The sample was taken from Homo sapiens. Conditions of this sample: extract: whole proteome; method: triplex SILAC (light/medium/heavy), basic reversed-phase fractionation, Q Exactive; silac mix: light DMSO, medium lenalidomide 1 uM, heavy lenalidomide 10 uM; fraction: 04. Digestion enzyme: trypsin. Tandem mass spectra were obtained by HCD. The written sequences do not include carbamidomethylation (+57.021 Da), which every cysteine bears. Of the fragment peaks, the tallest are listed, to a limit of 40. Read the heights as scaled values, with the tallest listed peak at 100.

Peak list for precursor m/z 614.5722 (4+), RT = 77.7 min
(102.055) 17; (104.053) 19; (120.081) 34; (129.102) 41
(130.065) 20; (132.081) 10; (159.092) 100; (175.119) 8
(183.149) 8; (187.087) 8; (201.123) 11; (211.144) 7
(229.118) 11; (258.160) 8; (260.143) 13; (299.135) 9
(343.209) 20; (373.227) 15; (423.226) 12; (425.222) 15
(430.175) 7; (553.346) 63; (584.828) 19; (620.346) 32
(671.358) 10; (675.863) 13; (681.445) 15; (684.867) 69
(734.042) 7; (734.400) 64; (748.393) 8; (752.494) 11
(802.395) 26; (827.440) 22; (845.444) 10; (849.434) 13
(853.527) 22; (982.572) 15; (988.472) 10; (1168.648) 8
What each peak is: 102.055 (Imm-E), 104.053 (Imm-M), 159.092 (Imm-W), 175.119 (y1), 183.149 (int(IP-CO)), 201.123 (int(VE-CO)), 211.144 (int(IP)), 229.118 (int(VE)), 260.143 (b2), 299.135 (int(PSN)), 343.209 (y3), 373.227 (b3), 430.175 (int(PSNM)), 553.346 (y5), 584.828 (y10 2+), 620.346 (y11 2+), 671.358 (b6), 675.863 (y12-H2O 2+), 681.445 (y6), 684.867 (y12 2+), 734.400 (y13 2+), 802.395 (b7), 827.440 (y14 2+), 853.527 (y8), 982.572 (y9), 988.472 (b8), 1168.648 (y10)
Candidate: MKIPSNMWVEAWETAKPIPAR [99%]
Formula: C112H175N29O29S2; Calculated monoisotopic mass: 2454.2552 Da; Precursor mass error: +1.8 ppm; Intensity explained: 76%; Bond coverage: 14 of 20; Species: Homo sapiens; Measured neutral mass: 2454.260 Da